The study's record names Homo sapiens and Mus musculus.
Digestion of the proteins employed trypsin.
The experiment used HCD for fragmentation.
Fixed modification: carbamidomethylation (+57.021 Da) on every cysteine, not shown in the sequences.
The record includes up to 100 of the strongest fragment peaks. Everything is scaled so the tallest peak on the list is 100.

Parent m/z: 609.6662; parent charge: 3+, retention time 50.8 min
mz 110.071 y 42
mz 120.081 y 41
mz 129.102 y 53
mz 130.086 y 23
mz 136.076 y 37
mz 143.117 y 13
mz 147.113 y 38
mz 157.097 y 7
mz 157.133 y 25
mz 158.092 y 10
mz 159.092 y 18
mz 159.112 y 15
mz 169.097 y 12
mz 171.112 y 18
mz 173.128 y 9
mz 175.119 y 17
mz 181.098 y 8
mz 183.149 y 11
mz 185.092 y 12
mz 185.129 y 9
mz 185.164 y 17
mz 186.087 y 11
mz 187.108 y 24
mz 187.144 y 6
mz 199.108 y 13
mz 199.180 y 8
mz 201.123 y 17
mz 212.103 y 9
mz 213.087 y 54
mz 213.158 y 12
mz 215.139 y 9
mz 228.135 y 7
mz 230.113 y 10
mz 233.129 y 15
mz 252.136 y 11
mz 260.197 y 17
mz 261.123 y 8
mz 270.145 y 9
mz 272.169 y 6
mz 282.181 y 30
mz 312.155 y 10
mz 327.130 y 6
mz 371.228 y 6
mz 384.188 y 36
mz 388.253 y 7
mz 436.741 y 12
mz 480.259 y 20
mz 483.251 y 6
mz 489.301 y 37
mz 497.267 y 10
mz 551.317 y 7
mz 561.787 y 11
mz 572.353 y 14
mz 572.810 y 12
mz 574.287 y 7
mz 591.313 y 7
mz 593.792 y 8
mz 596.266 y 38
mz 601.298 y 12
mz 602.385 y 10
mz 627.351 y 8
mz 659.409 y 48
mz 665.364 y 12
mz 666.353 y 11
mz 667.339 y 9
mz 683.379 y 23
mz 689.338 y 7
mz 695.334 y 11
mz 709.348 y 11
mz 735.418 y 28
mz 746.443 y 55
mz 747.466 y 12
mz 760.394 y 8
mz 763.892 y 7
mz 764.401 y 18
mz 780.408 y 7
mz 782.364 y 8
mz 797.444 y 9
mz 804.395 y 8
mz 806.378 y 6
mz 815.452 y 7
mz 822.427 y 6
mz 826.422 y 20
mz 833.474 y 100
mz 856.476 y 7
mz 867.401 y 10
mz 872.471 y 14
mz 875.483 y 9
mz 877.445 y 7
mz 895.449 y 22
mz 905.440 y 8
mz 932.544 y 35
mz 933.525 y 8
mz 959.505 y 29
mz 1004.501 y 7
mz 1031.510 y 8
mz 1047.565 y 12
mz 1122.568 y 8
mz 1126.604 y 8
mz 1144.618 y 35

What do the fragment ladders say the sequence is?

The neutral mass of the precursor (m/z 609.6662, 3+) is 1825.977 Da.

Start at 19.018 (water plus a proton) and follow the y series from the C-terminus:
y1 147.113: +128.095 = K
y2 260.197: +113.084 = L/I
y3 388.253: +128.056 = Q
y4 489.301: +101.048 = T
y5 602.385: +113.084 = L/I
y6 659.409: +57.024 = G
y7 746.443: +87.034 = S
y8 833.474: +87.031 = S
y9 932.544: +99.070 = V
y10 1047.565: +115.021 = D
y11 1144.618: +97.053 = P
How far from the last y ion to MH+? 682.37 = a gap, not read here

Take a proton (1.007) as the start and read the b series from the N-terminus:
b2 187.108: +186.101 = a gap that could be S + V
b? 683.379: +496.271 = a gap, not read here
b? 895.449: +212.070 = a gap that could be D + P

Putting the steps together: <186.101><496.271>PDVSSGLTQLK. This is not a full sequence. Leu and Ile weigh the same, so both are written L.

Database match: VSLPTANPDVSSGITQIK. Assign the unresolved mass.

186.101 Da is VS, whose residues add up to 186.100.
496.271 Da is LPTAN, whose residues add up to 496.265.
The peptide's calculated mass is 1825.979 Da.

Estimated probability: 0.99
Fragment matches:
147.11 → y1
260.20 → y2
388.25 → y3
489.30 → y4
602.39 → y5
659.41 → y6
746.44 → y7
833.47 → y8
932.54 → y9
1047.57 → y10
1144.62 → y11
572.81 → y11(2+)
665.36 → y13(2+)
764.40 → y15(2+)
187.11 → b2
683.38 → b7
895.45 → b9
129.10 → y1-H2O
130.09 → y1-NH3
371.23 → y3-NH3
815.45 → y8-H2O
1126.60 → y11-H2O
169.10 → b2-H2O
282.18 → b3-H2O
551.32 → b6-H2O
666.35 → b7-NH3
877.45 → b9-H2O
159.11 → a2
252.14 → int PTA-H2O
270.15 → int PTA
312.16 → int PDV
327.13 → int NPD
384.19 → int PTAN
596.27 → int PTANPD